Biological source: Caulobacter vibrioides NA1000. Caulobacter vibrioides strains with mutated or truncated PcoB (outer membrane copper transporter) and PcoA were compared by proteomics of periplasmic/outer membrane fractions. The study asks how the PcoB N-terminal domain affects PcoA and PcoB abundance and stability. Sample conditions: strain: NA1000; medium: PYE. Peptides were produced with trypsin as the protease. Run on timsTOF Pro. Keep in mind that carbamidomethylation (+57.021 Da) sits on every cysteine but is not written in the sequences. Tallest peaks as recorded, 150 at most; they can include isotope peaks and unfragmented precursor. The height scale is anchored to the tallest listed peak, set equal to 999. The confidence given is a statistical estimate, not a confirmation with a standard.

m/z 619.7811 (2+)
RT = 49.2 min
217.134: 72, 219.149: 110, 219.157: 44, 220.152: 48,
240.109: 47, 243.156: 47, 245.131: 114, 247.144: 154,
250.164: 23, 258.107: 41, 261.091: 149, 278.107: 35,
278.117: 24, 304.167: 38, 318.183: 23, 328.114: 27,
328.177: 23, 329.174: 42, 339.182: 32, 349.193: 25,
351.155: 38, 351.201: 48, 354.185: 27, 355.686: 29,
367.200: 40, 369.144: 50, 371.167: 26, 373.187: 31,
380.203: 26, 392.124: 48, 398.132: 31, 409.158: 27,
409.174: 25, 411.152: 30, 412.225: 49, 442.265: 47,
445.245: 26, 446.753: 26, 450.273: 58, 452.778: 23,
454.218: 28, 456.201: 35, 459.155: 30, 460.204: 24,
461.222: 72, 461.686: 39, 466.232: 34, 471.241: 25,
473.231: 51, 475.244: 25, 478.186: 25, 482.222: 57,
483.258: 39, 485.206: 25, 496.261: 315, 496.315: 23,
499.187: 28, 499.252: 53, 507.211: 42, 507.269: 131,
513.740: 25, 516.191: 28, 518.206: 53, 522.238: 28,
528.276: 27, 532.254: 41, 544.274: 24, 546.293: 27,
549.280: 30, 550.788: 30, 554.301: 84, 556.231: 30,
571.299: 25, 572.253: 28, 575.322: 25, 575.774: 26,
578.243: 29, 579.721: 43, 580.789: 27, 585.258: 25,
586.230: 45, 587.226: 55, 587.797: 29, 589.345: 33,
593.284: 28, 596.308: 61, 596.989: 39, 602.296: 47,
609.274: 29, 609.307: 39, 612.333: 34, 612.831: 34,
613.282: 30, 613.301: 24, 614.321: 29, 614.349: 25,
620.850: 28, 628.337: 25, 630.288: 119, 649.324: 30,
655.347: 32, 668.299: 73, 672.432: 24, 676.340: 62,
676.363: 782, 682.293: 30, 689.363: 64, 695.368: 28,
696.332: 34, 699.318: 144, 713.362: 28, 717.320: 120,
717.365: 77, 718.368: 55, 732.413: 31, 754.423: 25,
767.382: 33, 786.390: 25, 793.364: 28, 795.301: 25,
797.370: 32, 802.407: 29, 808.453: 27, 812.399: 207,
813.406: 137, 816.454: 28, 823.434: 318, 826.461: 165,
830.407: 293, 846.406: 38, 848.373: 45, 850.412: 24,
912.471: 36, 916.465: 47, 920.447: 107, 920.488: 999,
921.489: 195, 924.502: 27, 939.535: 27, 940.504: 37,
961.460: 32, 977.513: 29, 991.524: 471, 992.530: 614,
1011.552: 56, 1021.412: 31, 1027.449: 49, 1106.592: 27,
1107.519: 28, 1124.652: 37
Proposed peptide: MQEGALSLMQM
Reliability: 0.60
Neutral mass: 1237.548 Da
Peak assignments:
261.091 → y2-17
278.117 → y2
392.124 → y3-17
409.158 → y3
499.187 → b5-18
522.238 → y4
602.296 → a6
609.274 → y5
630.288 → b6
699.318 → b7-18
717.320 → b7
802.407 → a8
812.399 → b8-18
813.406 → b8-18 M+1
830.407 → b8
850.412 → y8
961.460 → b9
1107.519 → y10